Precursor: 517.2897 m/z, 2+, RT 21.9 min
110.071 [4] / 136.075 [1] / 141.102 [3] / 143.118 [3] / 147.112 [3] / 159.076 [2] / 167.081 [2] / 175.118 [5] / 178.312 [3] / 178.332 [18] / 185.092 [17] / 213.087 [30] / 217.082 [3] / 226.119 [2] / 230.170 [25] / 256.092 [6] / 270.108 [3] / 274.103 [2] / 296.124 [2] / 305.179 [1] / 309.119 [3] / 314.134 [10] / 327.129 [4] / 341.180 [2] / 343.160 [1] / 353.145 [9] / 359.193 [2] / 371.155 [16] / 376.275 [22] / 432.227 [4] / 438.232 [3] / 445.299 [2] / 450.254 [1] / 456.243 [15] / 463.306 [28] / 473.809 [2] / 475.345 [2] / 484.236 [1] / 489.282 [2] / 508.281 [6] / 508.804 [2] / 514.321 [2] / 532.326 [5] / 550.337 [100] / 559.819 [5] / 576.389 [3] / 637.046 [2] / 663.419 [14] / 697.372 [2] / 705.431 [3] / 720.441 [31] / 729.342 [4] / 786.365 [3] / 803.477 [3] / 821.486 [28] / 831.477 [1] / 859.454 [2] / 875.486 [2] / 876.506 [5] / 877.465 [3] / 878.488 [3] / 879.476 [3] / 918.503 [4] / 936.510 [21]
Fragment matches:
ion	m/z
b2-H2O	167.08
b2	185.09
cleaved tag	230.17
b4	343.16
y1	376.28
y2-H2O	445.30
y2	463.31
p-H2O(2+)	508.28
y3	576.39
y6-H2O	831.48
ID: (+42.01)-AASADLSK(+229.16) (high)
Modifications: acetylation on the N-terminus and a TMT 6/10/11-plex tag on K8 | Formula: C41[13C]4H77N10[15N]O16 | Error: -0.6 ppm | Bonds covered: 5 of 7 | Protein: Kelch repeat and BTB domain-containing protein 8 (KBTBD8, Q8NFY9) | Species: Homo sapiens | Observed mass: 1032.565 Da

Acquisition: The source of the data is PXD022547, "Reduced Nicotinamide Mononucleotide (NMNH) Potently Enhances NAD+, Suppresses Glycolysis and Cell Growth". This one is from Homo sapiens. Sample conditions: material: cultured cells. Proteolysis: trypsin. Instrument = Orbitrap Fusion Lumos; fragmentation = HCD.